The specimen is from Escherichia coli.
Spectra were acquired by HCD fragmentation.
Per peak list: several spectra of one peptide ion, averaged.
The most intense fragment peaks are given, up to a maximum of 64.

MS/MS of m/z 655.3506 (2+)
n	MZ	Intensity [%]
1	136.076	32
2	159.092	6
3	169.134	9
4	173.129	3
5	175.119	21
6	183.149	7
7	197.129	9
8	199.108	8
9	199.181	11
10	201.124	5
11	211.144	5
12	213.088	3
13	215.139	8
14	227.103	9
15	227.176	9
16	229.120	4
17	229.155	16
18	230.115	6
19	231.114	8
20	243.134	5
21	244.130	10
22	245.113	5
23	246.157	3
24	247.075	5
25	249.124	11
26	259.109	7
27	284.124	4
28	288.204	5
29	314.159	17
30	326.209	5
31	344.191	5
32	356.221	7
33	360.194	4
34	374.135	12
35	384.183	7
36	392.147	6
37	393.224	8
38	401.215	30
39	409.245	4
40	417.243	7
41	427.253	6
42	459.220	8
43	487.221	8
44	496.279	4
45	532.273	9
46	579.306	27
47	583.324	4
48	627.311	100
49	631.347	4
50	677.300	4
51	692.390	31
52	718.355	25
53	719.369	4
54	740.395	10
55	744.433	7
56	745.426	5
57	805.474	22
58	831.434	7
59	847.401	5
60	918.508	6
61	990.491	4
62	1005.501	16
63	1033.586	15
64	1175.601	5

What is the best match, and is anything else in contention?
EFDLLLWFAR [99%]

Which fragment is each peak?
175.119 (y1), 246.157 (y2), 393.224 (y3), 579.306 (y4), 692.390 (y5), 805.474 (y6), 1033.586 (y8), 392.147 (b3), 259.109 (b2-H2O), 374.135 (b3-H2O), 487.221 (b4-H2O), 249.124 (a2), 159.092 (imm(W))

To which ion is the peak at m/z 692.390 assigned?
The peak at m/z 692.390 is assigned to y5, which represents the last 5 residues (LWFAR), charge 1+.

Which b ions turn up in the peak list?
b3.

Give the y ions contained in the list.
y1, y2, y3, y4, y5, y6 and y8.